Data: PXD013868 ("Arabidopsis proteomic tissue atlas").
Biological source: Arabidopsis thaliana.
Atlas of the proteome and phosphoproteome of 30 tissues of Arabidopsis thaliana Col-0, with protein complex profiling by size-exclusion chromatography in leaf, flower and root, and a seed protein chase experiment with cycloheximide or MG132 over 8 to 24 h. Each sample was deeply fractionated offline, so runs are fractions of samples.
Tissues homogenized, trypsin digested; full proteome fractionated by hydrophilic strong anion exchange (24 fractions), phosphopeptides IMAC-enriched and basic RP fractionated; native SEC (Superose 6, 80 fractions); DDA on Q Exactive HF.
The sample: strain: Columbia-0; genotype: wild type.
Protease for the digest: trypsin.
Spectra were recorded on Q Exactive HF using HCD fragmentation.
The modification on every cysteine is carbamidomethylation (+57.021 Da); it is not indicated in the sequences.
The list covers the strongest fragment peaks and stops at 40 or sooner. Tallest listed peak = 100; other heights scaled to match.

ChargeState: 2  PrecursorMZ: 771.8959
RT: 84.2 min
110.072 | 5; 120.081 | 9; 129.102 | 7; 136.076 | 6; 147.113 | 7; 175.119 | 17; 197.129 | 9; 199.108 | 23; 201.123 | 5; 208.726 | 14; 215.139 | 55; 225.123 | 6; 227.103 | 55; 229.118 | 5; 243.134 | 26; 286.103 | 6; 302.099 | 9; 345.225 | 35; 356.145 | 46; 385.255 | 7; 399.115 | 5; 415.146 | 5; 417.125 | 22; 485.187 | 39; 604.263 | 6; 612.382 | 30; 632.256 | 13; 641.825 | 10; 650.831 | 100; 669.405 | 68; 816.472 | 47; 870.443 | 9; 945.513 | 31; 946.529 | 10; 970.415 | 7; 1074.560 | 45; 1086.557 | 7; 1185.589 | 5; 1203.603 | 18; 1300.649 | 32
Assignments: 175.119 = y1; 345.225 = y3; 612.382 = y6; 669.405 = y7; 816.472 = y8; 945.513 = y9; 1074.560 = y10; 1203.603 = y11; 1300.649 = y12; 650.831 = y12++; 243.134 = b2; 1185.589 = y11-H2O; 641.825 = y12-H2O++; 225.123 = b2-H2O; 215.139 = a2; 199.108 = int(PE-CO); 227.103 = int(PE); 356.145 = int(PEE); 485.187 = int(PEEE); 632.256 = int(PEEEF); 120.081 = imm F
Peptide candidates:
1. ELPEEEFGPGIGIR: 0.99
Formula: C69H107N17O23
Calculated monoisotopic mass: 1541.7726 Da
Precursor mass error: +3.0 ppm
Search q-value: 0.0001
Observed mass: 1541.777 Da
Order taken from the database: E1-L2, P9-I11, G12-I13